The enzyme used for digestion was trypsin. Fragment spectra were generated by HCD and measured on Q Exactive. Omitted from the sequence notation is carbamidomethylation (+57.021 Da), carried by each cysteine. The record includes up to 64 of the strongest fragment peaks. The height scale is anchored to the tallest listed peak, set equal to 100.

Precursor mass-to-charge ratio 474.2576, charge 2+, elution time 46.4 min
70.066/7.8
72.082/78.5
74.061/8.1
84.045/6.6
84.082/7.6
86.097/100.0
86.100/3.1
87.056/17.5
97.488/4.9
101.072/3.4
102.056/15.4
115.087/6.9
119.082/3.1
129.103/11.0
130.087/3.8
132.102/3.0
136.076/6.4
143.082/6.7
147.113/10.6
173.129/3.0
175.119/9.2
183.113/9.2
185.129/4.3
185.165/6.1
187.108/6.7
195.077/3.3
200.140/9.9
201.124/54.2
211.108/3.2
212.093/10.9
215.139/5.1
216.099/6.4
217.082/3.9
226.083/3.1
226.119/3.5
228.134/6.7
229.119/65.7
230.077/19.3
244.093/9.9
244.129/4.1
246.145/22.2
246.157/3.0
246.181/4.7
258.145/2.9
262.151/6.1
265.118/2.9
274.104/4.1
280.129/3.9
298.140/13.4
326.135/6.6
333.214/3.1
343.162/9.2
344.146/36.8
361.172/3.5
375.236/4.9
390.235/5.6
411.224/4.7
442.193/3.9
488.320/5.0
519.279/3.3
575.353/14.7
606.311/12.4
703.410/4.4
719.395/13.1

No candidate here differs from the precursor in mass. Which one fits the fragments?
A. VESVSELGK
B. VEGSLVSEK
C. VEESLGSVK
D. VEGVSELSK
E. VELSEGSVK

E = VELSEGSVK.

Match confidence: 0.99
Peak identities: 72.08 -> imm(V), 84.05 -> imm(E-H2O), 84.08 -> imm(K-NH3), 86.10 -> imm(L/I), 102.06 -> imm(E), 129.10 -> y1-H2O, 130.09 -> y1-NH3, 147.11 -> y1, 187.11 -> y4-NH3(2+), 201.12 -> a2, 211.11 -> b2-H2O, 217.08 -> internal-SE, 226.12 -> internal-GSV-H2O, 229.12 -> b2, 244.13 -> internal-GSV, 246.18 -> y2, 274.10 -> internal-SEG, 333.21 -> y3, 390.24 -> y4, 411.22 -> b4-H2O, 519.28 -> y5, 606.31 -> y6, 719.40 -> y7